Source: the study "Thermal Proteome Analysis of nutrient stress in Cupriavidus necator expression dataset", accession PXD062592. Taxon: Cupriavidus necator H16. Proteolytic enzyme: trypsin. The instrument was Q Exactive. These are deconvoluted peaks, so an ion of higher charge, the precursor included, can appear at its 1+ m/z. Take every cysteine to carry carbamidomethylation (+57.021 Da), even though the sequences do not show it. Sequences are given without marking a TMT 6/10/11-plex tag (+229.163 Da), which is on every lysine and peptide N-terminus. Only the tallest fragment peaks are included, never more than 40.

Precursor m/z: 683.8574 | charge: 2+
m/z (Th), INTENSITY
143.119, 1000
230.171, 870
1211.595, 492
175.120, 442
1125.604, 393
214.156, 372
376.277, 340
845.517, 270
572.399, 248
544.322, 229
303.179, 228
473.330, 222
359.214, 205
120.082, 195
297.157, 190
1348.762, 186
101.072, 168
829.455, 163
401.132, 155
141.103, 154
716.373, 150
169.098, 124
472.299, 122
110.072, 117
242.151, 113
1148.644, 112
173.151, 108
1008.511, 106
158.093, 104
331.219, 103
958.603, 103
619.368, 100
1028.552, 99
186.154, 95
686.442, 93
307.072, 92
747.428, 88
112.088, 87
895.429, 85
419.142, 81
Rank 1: EIFQTSEQR (confidence 90%)
Theoretical neutral mass: 1365.7091 Da
Precursor error: -6.5 ppm
Bond coverage: 6 of 8
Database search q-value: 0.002
Source protein: Ferric uptake regulation protein (fur, Q0K703)
Residues: 23-31
Observed mass: 1365.700 Da
Specificity: one end was not made by the enzyme
Fragment ions:
101.072	immonium Q
112.088	immonium R-NH3
120.082	immonium F
158.093	y1-NH3+
175.120	y1+
230.171	cleaved tag
303.179	y2+
331.219	a1+
359.214	b1+
472.299	b2+
619.368	b3+
747.428	b4+
895.429	y7+
1008.511	y8+